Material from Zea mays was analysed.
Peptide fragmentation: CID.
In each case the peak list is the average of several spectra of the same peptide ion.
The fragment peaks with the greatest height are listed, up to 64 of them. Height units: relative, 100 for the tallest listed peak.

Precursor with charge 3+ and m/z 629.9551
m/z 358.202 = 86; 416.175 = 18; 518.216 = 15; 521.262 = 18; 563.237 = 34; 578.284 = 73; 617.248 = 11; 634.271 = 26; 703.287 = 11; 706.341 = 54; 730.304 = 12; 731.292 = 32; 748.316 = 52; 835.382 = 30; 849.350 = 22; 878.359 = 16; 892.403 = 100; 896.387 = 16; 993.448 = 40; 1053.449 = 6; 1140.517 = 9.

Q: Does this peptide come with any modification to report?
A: Nope.

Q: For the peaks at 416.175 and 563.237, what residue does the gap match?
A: Measured gap 147.062 versus residue mass 147.068: a match to phenylalanine (F).

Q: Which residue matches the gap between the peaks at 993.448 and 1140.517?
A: The gap equals 147.069 and corresponds to phenylalanine (F), which has a residue mass of 147.068.

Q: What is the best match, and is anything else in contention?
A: TAENFANFTGEQGYPGGK
Conf.: near certain
Also possible: n/a

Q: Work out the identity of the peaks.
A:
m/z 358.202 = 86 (y4); 416.175 = 18 (b4); 518.216 = 15 (none); 521.262 = 18 (y5); 563.237 = 34 (b5); 578.284 = 73 (y6); 617.248 = 11 (b6-NH3); 634.271 = 26 (b6); 703.287 = 11 (none); 706.341 = 54 (y7); 730.304 = 12 (b7-H2O); 731.292 = 32 (b7-NH3); 748.316 = 52 (b7); 835.382 = 30 (y8); 849.350 = 22 (none); 878.359 = 16 (b8-NH3); 892.403 = 100 (y9); 896.387 = 16 (none); 993.448 = 40 (y10); 1053.449 = 6 (b10); 1140.517 = 9 (y11).

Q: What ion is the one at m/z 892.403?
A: Peak m/z 892.403 -> y9: the last 9 residues (GEQGYPGGK), charge 1+.